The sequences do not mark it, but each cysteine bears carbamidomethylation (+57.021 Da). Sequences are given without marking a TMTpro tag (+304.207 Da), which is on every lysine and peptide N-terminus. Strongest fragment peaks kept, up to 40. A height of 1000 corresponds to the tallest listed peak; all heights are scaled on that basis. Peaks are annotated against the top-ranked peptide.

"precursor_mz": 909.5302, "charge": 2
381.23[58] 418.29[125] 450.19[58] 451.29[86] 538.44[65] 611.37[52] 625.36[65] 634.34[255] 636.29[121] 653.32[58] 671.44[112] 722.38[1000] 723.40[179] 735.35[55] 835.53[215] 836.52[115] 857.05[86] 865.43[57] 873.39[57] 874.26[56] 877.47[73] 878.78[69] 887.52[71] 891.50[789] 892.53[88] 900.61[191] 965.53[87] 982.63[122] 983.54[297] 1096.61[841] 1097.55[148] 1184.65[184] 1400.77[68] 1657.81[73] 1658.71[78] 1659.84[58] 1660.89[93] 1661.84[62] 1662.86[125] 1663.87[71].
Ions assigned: 451.29: y(1) +K; 538.44: y(2) +S; 625.36: y(3) +S; 722.38: y(4) +P; 835.53: y(5) +L; 982.63: y(6) +F; 1184.65: y(8) +TT; 1400.77: y(10) +TD; 418.29: b(1) +L; 634.34: b(3) +TD; 735.35: b(4) +T; 983.54: b(6) +TF; 1096.61: b(7) +L; 965.53: b(6)-H2O or y(6)-NH3; 900.61: precursor-H2O²⁺; 723.40: y(4) iso1; 1097.55: b(7) iso1
Rank 1: LTDTTFLPSSK (confident)
Elemental formula: C70[13C]14H138N14[15N]4O25
Calculated monoisotopic mass: 1817.0432 Da
Protein match: WD repeat and coiled-coil-containing protein (WDCP, Q9H6R7)
Species: Homo sapiens
Order not fixed by the main ion series: T2-D3

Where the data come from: Sample species: Homo sapiens. Sample details: strain: HEK293; material: streptavidin pulldown of cell lysate; extract: biotinylated proteins (BASU proximity labelling, streptavidin enrichment); mixed conditions: ZIKV sfRNA-BoxB or control RNA motif, Zika virus or mock infection. Digestion was done with trypsin. For these measurements the instrument was Q Exactive HF and fragmentation was done by CID. Fragment masses are of low resolution, good to about 0.5 m/z.